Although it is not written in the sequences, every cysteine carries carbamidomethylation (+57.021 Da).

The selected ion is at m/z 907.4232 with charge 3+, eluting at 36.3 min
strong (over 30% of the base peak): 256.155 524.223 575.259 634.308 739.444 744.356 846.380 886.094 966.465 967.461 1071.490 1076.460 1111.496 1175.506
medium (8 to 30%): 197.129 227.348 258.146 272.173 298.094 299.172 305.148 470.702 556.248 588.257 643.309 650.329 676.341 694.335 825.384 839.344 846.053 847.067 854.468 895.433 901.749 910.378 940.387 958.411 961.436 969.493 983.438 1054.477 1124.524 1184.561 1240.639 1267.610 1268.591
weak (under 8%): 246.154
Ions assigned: 258.146: y2-H2O; 299.172: b3; 470.702: b9-H2O^2+; 524.223: y8^2+; 588.257: y10^2+; 634.308: b12-H2O^2+; 643.309: b12^2+; 825.384: y14^2+; 839.344: y6; 846.053: y22^3+; 846.380: y7-CH4SO; 886.094: prec-CH4SO^3+; 901.749: prec-NH3^3+; 910.378: y7; 940.387: b9-H2O; 958.411: b9; 967.461: y17-NH3^2+; 983.438: y8-CH4SO; 1054.477: b10-NH3; 1071.490: b10; 1111.496: y10-CH4SO; 1124.524: y19^2+; 1175.506: y10; 1184.561: b11; 1267.610: b12-H2O; 1268.591: y22^2+
Proposed sequence: AINSSHCSTIITFIGAHACQQM(ox)EK
Confidence: 90%
Runners-up: nothing close
PTMs: oxidation on M22
Calculated mass: 2719.2516 Da
Intensity explained: 51%
Bonds covered: 11 of 23
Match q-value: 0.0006
Protein match: Pectinacetylesterase (MXAN_5485, Q1D145)
Stretches of unproven order: A1-I2, H6-T9, F13-I14, G15-A16, C19-K24

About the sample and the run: Organism(s): Myxococcus xanthus DK 1622. Conditions of this sample: strain: DK1622 derivative. The proteins underwent trypsin digestion. The mass spectrometer used for acquisition was Q Exactive.